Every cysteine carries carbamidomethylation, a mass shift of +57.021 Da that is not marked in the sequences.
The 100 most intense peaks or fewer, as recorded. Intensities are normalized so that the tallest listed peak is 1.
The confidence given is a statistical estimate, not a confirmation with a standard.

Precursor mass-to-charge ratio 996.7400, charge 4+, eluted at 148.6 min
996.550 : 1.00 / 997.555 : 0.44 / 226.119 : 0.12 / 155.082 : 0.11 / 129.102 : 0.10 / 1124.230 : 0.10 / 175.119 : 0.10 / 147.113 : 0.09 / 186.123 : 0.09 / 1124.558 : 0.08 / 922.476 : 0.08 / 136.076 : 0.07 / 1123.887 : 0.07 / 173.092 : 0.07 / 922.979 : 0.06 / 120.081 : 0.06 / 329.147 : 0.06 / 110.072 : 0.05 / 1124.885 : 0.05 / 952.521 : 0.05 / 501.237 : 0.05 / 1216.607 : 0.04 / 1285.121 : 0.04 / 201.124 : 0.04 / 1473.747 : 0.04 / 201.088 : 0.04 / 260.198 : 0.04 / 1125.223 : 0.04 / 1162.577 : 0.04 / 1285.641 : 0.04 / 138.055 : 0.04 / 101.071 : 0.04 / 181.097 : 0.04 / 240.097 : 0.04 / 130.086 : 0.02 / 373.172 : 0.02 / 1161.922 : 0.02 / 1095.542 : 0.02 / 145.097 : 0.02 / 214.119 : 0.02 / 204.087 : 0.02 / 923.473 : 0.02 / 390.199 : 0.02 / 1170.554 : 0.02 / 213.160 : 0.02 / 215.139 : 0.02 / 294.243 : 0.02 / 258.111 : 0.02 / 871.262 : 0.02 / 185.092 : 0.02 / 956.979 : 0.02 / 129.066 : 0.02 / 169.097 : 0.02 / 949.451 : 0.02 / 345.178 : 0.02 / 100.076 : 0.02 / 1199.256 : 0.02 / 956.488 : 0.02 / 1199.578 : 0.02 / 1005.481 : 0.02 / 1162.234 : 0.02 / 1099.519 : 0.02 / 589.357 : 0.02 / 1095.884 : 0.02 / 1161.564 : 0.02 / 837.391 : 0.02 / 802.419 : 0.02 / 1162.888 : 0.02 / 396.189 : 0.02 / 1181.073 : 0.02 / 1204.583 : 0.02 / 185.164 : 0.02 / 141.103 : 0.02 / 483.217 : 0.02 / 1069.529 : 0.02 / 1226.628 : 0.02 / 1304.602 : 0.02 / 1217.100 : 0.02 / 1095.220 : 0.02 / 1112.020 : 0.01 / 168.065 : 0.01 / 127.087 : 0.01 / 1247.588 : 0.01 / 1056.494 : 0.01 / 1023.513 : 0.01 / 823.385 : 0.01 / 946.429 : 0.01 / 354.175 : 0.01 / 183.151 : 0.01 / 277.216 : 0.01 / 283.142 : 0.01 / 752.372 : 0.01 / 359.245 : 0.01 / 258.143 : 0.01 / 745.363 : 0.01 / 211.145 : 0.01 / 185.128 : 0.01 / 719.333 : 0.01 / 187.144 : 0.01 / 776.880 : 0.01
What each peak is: y1 at 147.113, y2 at 260.198, y3^2 at 187.144, y5 at 589.357, y13 at 1473.747, y16^2 at 922.476, y20^2 at 1181.073, y21^2 at 1216.607, y22^2 at 1285.121, y27^3 at 1023.513, y29^3 at 1095.220, y31^3 at 1161.922, y33^3 at 1247.588, b2 at 173.092, b4 at 373.172, b5 at 501.237, b15^2 at 776.880, b24^2 at 1304.602, b30^3 at 1099.519, b32^3 at 1161.564, b33^3 at 1204.583, y1-H2O at 129.102, y1-NH3 at 130.086, b2-H2O at 155.082, b3-H2O at 226.119, b5-H2O at 483.217, b11-H2O at 1056.494, b12-H2O at 1170.554, b21-NH3^2 at 1112.020, a2 at 145.097, a4 at 345.178, int. AEQ at 329.147, imm Q at 101.071, imm H at 110.072, y16^2 iso1 at 922.979, y16^2 iso2 at 923.473, y21^2 iso1 at 1217.100
Peptide candidates:
- ATAEQISSQTGNKVHAIQ(+0.98)CDVRDPDMVQNTVSELIK	moderate
- ATAEQISSQTGNKVHAIQCDVRDPDMVQN(+0.98)TVSELIK	very low
- ATAEQISSQTGNKVHAIQCDVRDPDMVQ(+0.98)NTVSELIK	very low
Source protein: 2,4-dienoyl-CoA reductase [(3E)-enoyl-CoA-producing], mitochondrial (DECR1, Q16698) | Location: 98-133 | Observed mass: 3982.931 Da

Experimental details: This one is from Homo sapiens. Sample details: material: peripheral blood mononuclear cells; treatment: inflammatory stimulation plus dexamethasone; extract: cytoplasmic proteins. Cleavage enzyme: trypsin. Ions fragmented via HCD.